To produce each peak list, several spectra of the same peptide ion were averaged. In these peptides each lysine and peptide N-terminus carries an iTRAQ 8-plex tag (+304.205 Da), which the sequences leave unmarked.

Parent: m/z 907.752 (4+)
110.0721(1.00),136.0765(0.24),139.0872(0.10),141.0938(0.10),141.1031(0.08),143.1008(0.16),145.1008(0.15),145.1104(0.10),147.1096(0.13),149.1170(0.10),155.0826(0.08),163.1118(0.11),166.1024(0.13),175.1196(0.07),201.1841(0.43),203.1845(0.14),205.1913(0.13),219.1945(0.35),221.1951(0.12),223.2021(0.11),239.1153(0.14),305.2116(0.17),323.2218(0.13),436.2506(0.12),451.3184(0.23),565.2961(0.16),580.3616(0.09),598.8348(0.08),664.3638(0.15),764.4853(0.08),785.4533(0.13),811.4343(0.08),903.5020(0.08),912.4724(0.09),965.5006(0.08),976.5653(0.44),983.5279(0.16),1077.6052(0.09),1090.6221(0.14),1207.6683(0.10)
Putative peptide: MEVFTAPGKPTVVVDYAHTPDALEK
Est. probability: 99%
Theoretical neutral mass: 3626.9786 Da
Explained intensity: 60%
Residues the ladder does not order: P7-K9, P10-D15, Y16-A17, P20-D21, A22-L23
Ion assignments: 110.0721 H immonium; 136.0765 Y immonium; 155.0826 int PG; 239.1153 int HT; 305.2116 whole tag; 436.2506 b1; 451.3184 y1; 565.2961 b2; 580.3616 y2; 598.8348 y8-18^2; 664.3638 b3; 764.4853 y4; 785.4533 b9^2; 811.4343 b4; 903.5020 precursor-17^4; 912.4724 b5; 965.5006 b6-18; 976.5653 y6; 983.5279 b6; 1077.6052 y7; 1090.6221 b15^2; 1207.6683 b17^2

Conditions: The sample comes from Escherichia coli. The data were collected using HCD fragmentation.